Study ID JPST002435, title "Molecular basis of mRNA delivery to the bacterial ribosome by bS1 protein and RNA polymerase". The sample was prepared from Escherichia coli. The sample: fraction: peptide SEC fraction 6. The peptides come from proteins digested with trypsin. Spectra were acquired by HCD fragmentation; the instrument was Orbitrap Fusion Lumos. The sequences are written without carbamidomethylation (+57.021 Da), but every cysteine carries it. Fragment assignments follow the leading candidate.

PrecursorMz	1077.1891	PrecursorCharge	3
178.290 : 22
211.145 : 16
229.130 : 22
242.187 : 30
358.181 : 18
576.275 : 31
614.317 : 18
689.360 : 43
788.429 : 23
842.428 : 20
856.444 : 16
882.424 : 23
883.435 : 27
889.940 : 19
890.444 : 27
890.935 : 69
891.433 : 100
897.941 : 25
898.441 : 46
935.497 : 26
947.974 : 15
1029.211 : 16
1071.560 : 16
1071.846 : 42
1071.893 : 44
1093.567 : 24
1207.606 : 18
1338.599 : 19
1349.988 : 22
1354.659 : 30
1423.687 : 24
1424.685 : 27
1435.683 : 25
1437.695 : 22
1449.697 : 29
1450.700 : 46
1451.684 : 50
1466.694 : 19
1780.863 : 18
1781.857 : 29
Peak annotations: y5 576.275 | y6 689.360 | y7 788.429 | y8 935.497 | y10 1093.567 | y11 1207.606 | y13 1423.687 | y16 1780.863 | y16++ 890.935 | b5 614.317 | b7 856.444 | b12 1449.697 | y16-NH3++ 882.424 | int. PLM(ox) 358.181 | y16++ iso1 891.433 | y13 iso1 1424.685 | b12 iso1 1450.700 | y16 iso1 1781.857
Rank 1: DIKEQE(me)VYMGEIPLM(ox)TDNGTFVINGTER
How sure: 20%
Lower-ranked matches: DIKEQEVYMGE(me)IPLM(ox)TDNGTFVINGTER (confidence 15%)